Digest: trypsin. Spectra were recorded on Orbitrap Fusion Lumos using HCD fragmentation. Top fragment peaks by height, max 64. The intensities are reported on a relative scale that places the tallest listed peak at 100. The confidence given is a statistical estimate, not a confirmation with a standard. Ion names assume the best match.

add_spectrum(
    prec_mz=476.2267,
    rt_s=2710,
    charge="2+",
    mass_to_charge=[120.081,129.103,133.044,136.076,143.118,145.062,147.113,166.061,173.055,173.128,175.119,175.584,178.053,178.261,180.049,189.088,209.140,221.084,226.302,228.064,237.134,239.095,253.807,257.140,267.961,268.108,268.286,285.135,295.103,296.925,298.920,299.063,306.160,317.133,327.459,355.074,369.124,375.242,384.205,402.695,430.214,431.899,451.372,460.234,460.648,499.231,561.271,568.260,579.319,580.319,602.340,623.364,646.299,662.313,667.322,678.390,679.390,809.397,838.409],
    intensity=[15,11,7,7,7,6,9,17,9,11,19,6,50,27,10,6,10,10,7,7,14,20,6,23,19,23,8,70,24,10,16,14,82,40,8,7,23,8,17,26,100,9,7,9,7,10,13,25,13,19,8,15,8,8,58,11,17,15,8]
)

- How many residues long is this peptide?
  The peptide has 7 residues.

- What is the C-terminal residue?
  R (arginine).

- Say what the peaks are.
  175.119 = y1 +R; 306.160 = y2 +M; 568.260 = y4 +FD; 667.322 = y5 +V; 402.695 = y6++ +H; 285.135 = b2 +FH; 384.205 = b3 +V; 646.299 = b5 +FD; 257.140 = a2; 499.231 = internal HVFD; 120.081 = imm. F

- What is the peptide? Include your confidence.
  FHVFDMR
Estimated confidence: 99%
Lower-ranked matches: none

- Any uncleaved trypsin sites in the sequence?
  No missed cleavages.

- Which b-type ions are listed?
  b2, b3 and b5.

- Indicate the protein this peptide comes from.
  Dynein axonemal assembly factor 10 (Dnaaf10, Q8BGF3), residues 236 to 242 (other genes whose proteins hold it: 1).